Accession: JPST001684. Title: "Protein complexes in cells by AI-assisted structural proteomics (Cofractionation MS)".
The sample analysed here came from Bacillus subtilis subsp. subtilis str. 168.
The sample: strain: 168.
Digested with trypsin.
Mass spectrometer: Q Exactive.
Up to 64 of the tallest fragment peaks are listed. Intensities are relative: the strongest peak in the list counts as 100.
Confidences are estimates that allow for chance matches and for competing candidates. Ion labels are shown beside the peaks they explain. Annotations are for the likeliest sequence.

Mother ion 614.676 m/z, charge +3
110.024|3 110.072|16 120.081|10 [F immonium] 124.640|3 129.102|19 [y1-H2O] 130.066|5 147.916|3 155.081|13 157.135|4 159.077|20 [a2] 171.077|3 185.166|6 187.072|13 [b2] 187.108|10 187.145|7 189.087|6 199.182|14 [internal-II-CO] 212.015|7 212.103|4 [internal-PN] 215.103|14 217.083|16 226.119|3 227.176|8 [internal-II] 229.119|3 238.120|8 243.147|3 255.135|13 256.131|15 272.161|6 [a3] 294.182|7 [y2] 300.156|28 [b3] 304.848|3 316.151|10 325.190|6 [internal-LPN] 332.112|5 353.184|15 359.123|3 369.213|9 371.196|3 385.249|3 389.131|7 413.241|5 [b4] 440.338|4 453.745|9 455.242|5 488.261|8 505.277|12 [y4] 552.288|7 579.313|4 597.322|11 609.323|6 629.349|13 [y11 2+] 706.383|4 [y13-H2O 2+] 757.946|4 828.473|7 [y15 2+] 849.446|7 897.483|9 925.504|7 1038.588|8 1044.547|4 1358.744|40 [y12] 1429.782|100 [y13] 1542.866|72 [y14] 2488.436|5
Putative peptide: N[Deamidated]AIIATGSRPIELPNFK - 85%; else something else - 15%
Mods: deamidation on N1; Formula: C83H136N22O25; Theoretical neutral mass: 1841.0047 Da; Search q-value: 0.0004; Protein: Dihydrolipoyl dehydrogenase (pdhD, P21880); Organism: Bacillus subtilis; Measured neutral mass: 1841.006 Da; Order not shown by the fragments: N1-A2, G7-L13, P14-N15, F16-K17